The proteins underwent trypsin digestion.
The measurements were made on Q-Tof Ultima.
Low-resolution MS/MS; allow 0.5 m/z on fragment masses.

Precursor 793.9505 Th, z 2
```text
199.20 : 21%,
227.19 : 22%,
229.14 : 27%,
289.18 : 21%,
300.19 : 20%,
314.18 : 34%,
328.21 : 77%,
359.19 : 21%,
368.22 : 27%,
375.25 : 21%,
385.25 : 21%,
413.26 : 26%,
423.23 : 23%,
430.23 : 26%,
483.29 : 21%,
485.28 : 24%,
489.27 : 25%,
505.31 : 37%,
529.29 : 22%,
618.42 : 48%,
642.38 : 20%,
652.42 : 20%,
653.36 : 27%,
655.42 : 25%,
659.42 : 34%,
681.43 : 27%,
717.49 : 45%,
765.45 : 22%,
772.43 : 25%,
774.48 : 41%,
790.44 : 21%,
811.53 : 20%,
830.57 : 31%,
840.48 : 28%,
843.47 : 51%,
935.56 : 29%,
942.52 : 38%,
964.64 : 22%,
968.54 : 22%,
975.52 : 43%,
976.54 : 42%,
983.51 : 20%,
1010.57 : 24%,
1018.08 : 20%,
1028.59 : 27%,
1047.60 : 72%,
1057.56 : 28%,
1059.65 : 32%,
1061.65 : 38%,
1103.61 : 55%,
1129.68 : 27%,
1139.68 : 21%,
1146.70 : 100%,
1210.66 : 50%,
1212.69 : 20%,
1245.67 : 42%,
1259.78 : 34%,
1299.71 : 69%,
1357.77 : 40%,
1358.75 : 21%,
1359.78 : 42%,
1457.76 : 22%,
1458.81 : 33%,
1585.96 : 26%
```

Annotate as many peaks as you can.
- 505.31: y4
- 618.42: y5
- 717.49: y6
- 830.57: y7
- 1059.65: y9
- 1146.70: y10
- 1259.78: y11
- 229.14: b2
- 328.21: b3
- 642.38: b6
- 1129.68: y10-NH3
- 423.23: b4-H2O
- 300.19: a3
- 413.26: a4

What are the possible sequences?
LDVLSNDLVINMLK
Certainty: firm, 99%
Also possible: nothing close

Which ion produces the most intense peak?
The signal at m/z 1146.70 is annotated y10: the last 10 residues (SNDLVINMLK), charge 1+.

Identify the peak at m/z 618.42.
The ion y5 accounts for m/z 618.42: the last 5 residues (INMLK), charge 1+.

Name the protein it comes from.
Fructose-1,6-bisphosphatase 1 (fbp1b, A0A671VE97), residues 74 to 87.

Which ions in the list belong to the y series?
y4, y5, y6, y7, y9, y10 and y11.